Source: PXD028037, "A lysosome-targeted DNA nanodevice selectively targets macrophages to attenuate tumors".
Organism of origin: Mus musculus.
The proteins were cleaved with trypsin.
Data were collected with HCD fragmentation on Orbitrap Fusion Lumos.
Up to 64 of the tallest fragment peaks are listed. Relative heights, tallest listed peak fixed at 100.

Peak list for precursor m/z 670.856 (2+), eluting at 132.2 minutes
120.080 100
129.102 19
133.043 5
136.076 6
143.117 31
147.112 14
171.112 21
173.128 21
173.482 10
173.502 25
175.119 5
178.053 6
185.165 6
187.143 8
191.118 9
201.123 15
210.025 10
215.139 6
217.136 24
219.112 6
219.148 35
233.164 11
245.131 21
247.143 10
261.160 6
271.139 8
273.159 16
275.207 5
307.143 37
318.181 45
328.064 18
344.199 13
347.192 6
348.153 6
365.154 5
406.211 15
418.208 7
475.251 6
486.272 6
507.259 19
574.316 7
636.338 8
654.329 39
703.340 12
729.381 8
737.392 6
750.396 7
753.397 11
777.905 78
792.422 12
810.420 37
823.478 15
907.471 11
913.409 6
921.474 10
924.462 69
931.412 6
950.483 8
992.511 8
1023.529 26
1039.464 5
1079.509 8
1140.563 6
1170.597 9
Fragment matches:
* 147.112 = y1
* 307.143 = y2
* 406.211 = y3
* 507.259 = y4
* 654.329 = y5
* 753.397 = y6
* 810.420 = y7
* 924.462 = y8
* 1023.529 = y9
* 1170.597 = y10
* 171.112 = b2
* 318.181 = b3
* 129.102 = y1-H2O
* 143.117 = a2
* 173.128 = internal TV-CO
* 201.123 = internal TV
* 219.148 = internal FV-CO
* 233.164 = internal IF-CO
* 247.143 = internal FV
* 261.160 = internal IF
* 271.139 = internal VNG
* 418.208 = internal FVNG
* 120.080 = immonium F
* 133.043 = immonium C(cam)
Call: GIFVNGVFTVC[+57.0215]K
Match confidence: 0.99
PTMs: carbamidomethylation on C11
Formula: C62H97N15O16S
Calculated monoisotopic mass: 1339.6958 Da
Backbone bonds with an ion: 10 of 11
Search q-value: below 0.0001
Observed mass: 1339.697 Da
Stretches of unproven order: G1-I2